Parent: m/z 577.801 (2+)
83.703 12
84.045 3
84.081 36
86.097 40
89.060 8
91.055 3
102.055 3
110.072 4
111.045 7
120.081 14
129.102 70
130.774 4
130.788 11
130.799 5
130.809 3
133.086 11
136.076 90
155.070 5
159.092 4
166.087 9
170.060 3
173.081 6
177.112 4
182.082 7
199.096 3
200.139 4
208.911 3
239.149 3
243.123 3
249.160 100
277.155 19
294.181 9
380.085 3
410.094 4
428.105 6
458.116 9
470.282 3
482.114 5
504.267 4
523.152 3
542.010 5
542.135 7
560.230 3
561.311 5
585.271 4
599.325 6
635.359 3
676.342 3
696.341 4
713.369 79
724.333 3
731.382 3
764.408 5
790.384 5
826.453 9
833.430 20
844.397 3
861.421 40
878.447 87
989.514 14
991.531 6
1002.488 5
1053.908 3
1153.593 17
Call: YINERNAKF - firm
Mods: none; Elemental formula: C52H79N15O15; Matched intensity: 58%; Cleavages seen: 8 of 8; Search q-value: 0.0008; From protein: Pre-mRNA-splicing factor SYF2 (SYF2, O95926); Organism: Homo sapiens; Precursor neutral mass: 1153.587 Da; Residues the ladder does not order: none
Annotation:
84.05: imm(E-H2O)
84.08: imm(K-NH3)
86.10: imm(L/I)
102.06: imm(E)
120.08: imm(F)
136.08: imm(Y)
166.09: y1
200.14: int AK
249.16: a2
277.16: b2
294.18: y2
470.28: int RNAK
635.36: y5
676.34: b5
764.41: y6
790.38: b6
833.43: a7
844.40: b7-NH3
861.42: b7
878.45: y7
989.51: b8
991.53: y8

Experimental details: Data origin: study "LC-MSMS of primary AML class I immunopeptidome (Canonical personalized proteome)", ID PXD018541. Source organism: Homo sapiens. The sample: material: leukemic blasts; clinical group: acute myeloid leukemia; extract: MHC class I peptides. These are peptides measured without any protease digest. Recorded on Q Exactive HF.